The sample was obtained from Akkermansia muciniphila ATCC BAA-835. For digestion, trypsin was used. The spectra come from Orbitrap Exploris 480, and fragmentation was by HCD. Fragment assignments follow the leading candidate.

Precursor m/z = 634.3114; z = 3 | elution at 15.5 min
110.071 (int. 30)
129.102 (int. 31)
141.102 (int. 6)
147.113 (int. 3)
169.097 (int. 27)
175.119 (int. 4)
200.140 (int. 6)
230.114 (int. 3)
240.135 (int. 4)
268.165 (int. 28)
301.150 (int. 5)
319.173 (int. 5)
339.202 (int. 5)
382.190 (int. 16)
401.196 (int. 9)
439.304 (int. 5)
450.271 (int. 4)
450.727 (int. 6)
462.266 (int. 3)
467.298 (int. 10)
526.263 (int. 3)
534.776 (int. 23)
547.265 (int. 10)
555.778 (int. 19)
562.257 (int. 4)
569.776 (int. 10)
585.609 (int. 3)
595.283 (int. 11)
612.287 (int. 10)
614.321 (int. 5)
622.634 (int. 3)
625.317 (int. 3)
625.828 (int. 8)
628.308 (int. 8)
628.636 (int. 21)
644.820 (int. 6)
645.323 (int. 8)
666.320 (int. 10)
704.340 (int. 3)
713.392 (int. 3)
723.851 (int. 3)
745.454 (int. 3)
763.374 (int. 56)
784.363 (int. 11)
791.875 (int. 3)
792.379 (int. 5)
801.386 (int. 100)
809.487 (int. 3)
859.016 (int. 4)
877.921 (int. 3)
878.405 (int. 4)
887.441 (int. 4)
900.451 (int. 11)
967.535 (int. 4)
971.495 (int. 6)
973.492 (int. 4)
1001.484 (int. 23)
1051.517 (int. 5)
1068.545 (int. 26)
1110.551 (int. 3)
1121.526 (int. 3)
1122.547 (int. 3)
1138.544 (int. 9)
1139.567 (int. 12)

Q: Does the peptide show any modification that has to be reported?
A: Yes, the following: propionamide on C7.

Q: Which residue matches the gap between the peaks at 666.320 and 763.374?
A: It works out to 97.054, which fits proline (P) (residue mass 97.053).

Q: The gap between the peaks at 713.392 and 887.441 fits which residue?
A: The two peaks differ by 174.049; this matches cysteine (C) with propionamide, residue mass 174.046.

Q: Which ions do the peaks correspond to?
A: 175.119 y1+ | 319.173 y3+ | 595.283 y5+ | 666.320 y6+ | 763.374 y7+ | 382.190 y7++ | 230.114 b2+ | 614.321 b5+ | 713.392 b6+ | 887.441 b7+ | 1001.484 b8+ | 1138.544 b9+ | 569.776 b9++ | 791.875 b13++ | 1121.526 b9-NH3+ | 644.820 b11-H2O++ | 973.492 a8+ | 1110.551 a9+ | 628.308 precursor-H2O+++ | 628.636 precursor-NH3+++ | 110.071 immonium H | 645.323 b11-H2O++ iso1 | 792.379 b13++ iso1

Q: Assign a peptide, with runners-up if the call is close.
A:
#1 TQIRDVC(pam)NHPAFEGSR [probable]

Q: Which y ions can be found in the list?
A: y1, y3, y5, y6 and y7.

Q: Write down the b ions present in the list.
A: b2, b5, b6, b7, b8, b9 and b13.